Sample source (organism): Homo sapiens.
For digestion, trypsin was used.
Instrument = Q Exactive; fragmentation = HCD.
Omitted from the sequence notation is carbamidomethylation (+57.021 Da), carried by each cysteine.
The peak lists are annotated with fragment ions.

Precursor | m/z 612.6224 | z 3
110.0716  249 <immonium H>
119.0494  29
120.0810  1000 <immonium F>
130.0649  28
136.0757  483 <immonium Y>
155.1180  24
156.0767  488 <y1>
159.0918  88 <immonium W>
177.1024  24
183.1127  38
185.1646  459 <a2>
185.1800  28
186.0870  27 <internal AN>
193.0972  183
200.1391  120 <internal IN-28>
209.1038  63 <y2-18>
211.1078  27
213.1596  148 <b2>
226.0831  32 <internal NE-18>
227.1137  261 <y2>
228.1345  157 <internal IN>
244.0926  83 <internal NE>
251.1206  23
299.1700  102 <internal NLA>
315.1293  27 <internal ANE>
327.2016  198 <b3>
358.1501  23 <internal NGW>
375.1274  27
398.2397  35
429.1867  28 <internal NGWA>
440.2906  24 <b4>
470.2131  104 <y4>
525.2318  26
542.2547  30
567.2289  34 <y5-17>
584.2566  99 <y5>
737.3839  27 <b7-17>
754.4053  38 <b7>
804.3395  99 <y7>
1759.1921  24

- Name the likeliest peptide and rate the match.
  1) VINLANEMFGYNGWAH, near certain

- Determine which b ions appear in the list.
  b2, b3, b4 and b7.

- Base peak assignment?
  The peak at m/z 120.0810 is the ion immonium F, which here means the immonium ion of phenylalanine.

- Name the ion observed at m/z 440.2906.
  It is b4 at m/z 440.2906: the first 4 residues (VINL), charge 1+.

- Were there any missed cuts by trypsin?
  Missed cleavages: none.